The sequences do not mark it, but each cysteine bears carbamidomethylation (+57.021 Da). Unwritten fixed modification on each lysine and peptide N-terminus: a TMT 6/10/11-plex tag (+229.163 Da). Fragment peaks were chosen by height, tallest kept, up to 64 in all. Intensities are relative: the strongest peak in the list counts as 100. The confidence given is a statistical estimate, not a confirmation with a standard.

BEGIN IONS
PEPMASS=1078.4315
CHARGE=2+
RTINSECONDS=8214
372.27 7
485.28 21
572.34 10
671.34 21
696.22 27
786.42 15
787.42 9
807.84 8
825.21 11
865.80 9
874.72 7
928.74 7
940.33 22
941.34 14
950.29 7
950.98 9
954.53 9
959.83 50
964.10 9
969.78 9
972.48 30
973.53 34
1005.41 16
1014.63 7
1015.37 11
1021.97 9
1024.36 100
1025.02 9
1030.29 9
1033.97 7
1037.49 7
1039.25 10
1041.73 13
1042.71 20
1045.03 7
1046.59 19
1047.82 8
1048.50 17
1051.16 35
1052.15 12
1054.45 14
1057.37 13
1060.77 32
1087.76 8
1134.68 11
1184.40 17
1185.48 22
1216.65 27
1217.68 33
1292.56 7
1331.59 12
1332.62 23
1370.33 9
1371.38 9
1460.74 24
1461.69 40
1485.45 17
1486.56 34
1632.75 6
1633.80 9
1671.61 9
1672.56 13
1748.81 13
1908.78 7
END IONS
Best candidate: AALSVDGEDEDEGDDCTE
Confidence: 0.99
Runners-up: none
Modified residues: only the fixed ones
Monoisotopic mass: 2154.8586 Da
Bond coverage: 10 of 17
Protein: Eukaryotic translation initiation factor 4B (Eif4b, Q5RKG9)
Protein positions: 594-611
Organism: Rattus norvegicus
Observed mass: 2154.848 Da
Specificity: one end was not made by the enzyme
Labelled peaks: b8 = 972.48, y6 = 696.22, b10 = 1216.65, b12 = 1460.74, y8 = 940.33, b5 = 671.34, b3 = 485.28, y10 = 1184.40, y13 = 1485.45, b6 = 786.42, y8 M+1 = 941.34, b11 = 1331.59, y7 = 825.21, b4 = 572.34, b6 M+1 = 787.42, b8-H2O = 954.53, y15 = 1671.61, y12 = 1370.33, y12 M+1 = 1371.38, b2 = 372.27, b14 = 1632.75

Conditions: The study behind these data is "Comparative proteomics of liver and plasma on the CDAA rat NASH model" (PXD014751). The material is from Rattus norvegicus. Recorded for this sample: strain: Han Wistar (RjHan:WI); time: 12 weeks on diet; diet: CDAA and CSAA animals mixed in one TMT plex. Digestion enzyme: trypsin. MS2 spectra: CID, acquired on Orbitrap Fusion Lumos. Fragment masses are of low resolution, good to about 0.5 m/z.